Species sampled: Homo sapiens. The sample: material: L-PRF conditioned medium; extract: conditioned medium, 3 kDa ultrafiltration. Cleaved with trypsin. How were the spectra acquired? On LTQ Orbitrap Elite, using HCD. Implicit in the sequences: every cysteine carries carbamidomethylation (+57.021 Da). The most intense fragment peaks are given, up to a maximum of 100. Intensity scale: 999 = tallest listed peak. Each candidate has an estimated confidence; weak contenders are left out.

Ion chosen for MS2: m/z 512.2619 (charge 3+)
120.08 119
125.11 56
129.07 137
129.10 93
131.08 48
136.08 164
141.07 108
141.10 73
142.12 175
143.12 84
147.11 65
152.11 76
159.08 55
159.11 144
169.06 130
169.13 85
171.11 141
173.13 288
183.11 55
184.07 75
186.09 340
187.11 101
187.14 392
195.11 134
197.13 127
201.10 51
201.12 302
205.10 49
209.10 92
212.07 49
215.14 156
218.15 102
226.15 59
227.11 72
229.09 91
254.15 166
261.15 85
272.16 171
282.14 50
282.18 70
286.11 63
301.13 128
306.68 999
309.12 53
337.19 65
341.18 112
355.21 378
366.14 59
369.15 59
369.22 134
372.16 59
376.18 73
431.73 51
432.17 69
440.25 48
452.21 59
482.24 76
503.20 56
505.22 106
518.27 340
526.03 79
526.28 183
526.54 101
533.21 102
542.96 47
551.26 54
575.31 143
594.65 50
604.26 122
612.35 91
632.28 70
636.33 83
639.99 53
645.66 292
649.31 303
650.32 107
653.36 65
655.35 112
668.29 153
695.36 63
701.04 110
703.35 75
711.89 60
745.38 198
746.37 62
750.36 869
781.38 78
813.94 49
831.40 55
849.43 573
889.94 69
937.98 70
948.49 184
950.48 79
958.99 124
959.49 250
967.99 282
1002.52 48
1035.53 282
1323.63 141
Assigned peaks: {"y1-H2O": 129.10, "imm Y": 136.08, "y1": 147.11, "a2": 201.10, "y2-NH3": 201.12, "b2-NH3": 212.07, "y2": 218.15, "b2": 229.09, "internal-GTL-H2O": 254.15, "internal-GTL": 272.16, "b3": 286.11, "y3": 355.21, "b4-H2O": 369.15, "internal-YHA": 372.16, "internal-MYH": 432.17, "b5-H2O": 482.24, "internal-MYHA": 503.20, "y4": 518.27, "internal-TMYH": 533.21, "y5-NH3": 632.28, "y5": 649.31, "y6": 750.36, "y7": 849.43, "y8": 948.49, "y9": 1035.53}
Proposed peptide: (carb)-GQGTLSVVTMYHAK
Match confidence: likely
Observed mass: 1533.764 Da